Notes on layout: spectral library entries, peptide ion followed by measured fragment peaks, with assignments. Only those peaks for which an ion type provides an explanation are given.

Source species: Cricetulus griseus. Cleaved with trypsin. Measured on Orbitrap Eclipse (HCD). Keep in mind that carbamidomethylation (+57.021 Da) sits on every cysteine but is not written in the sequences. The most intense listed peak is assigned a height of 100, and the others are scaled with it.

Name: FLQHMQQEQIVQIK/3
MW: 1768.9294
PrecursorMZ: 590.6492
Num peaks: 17
233.1640 100 a(2)
260.1965 30 y(2)
261.1600 24 b(2)
341.2176 20 int(QIV)
371.2318 52 y(3)-NH3
388.2546 27 y(3)
487.3216 69 y(4)
600.4069 50 y(5)
657.3129 33 b(5)
711.4370 33 y(6)-NH3
728.4730 53 y(6)
746.3861 27 y(12)-H2O 2+
755.4033 21 y(12) 2+
785.3708 50 b(6)
857.5113 28 y(7)
896.4117 20 b(7)-NH3
913.4381 18 b(7)
Reliability: 0.99

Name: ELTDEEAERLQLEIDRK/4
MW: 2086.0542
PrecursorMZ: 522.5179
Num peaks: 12
215.1386 100 a(2)
243.1340 36 b(2)
531.3249 32 y(4)
650.3648 42 y(10) 2+
660.3605 45 y(5)
685.8877 84 y(11) 2+
686.3913 87 y(11) 2+ isotope
750.4069 78 y(12) 2+
750.9113 90 y(12) 2+ isotope
773.4470 31 y(6)
814.9286 65 y(13) 2+
872.4382 29 y(14) 2+
Reliability: 0.99

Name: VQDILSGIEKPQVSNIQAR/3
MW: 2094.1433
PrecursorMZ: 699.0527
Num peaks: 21
175.1187 14 y(1)
211.1076 13 b(2)-NH3
228.1336 40 b(2)
240.1349 17 int(LSG-H2O)
258.1448 9 int(LSG)
343.1600 44 b(3)
387.1868 10 int(SGIE)
428.2462 12 a(4)
456.2462 17 b(4)
506.7804 12 y(9) 2+
570.8262 13 y(10) 2+
635.3411 10 y(11) 2+
688.3703 20 y(6)
720.4032 35 y(13) 2+
763.9172 73 y(14) 2+
820.4574 54 y(15) 2+
877.0005 34 y(16) 2+
934.5126 77 y(17) 2+
990.0366 9 y(18)-NH3 2+
1012.5495 100 y(9)
1269.6859 12 y(11)
Reliability: 0.99

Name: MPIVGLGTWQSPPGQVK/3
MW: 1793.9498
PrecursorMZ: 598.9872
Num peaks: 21
159.0909 95 immonium W
183.1488 12 int(PI-CO)
185.0924 9 int(SP)
211.1432 13 int(PI)
216.0976 8 int(QS)
310.2133 13 int(PIV)
313.1860 34 y(6) 2+
315.1475 11 int(WQ)
342.1876 17 b(3)
411.7252 10 y(8)-H2O 2+
498.2700 9 b(5)
528.3116 38 y(5)
625.3662 100 y(6)
668.3901 9 b(7)
712.3993 62 y(7)
751.4150 28 b(8)-H2O
769.4222 21 b(8)
823.4240 23 y(8)-NH3
840.4575 16 y(8)
937.4870 8 b(9)-H2O
955.5159 8 b(9)
Reliability: 0.99

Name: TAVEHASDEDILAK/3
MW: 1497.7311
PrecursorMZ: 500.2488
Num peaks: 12
173.0918 66 b(2)
200.1398 28 y(2)-H2O
201.1233 49 y(2)-NH3
218.1501 51 y(2)
244.1652 64 a(3)
331.2361 25 y(3)
437.2173 31 y(8)-NH3 2+
549.7736 100 y(10) 2+
663.8299 71 y(12) 2+
699.3467 68 y(13) 2+
890.4482 48 y(8)
961.4841 58 y(9)
Reliability: 0.99